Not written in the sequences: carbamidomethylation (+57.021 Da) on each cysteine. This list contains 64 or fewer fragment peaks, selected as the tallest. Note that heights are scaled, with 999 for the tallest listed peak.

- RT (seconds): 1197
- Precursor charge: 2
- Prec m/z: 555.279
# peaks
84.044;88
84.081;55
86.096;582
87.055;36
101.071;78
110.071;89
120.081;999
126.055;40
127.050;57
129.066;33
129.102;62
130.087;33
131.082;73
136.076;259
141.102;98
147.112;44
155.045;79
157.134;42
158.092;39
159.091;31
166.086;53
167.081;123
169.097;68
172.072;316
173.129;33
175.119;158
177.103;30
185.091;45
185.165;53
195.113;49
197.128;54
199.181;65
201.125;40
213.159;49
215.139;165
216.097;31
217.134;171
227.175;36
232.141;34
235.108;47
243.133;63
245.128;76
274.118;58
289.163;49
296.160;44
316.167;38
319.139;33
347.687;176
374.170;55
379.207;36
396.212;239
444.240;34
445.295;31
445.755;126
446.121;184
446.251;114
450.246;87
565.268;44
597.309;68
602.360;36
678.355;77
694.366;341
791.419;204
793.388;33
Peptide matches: {"GNFPPFAGFR": "very strong, 99%"}
Formula: C54H72N14O12; Theoretical neutral mass: 1108.5454 Da; Bonds covered: 7 of 9
Marked peaks: imm N at 87.055; internal-AG-28 at 101.071; imm F at 120.081; internal-AG at 129.066; b2-17 at 155.045; y1-17 at 158.092; b2 at 172.072; y1 at 175.119; internal-PP at 195.113; internal-FP-28 at 217.134; internal-FP at 245.128; internal-PFA at 316.167; b3 at 319.139; y6^2+ at 347.687; y3 at 379.207; y7^2+ at 396.212; y4 at 450.246; y5 at 597.309; y6 at 694.366; y7 at 791.419

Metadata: Digestion enzyme: trypsin. Instrument = Q Exactive; fragmentation = HCD.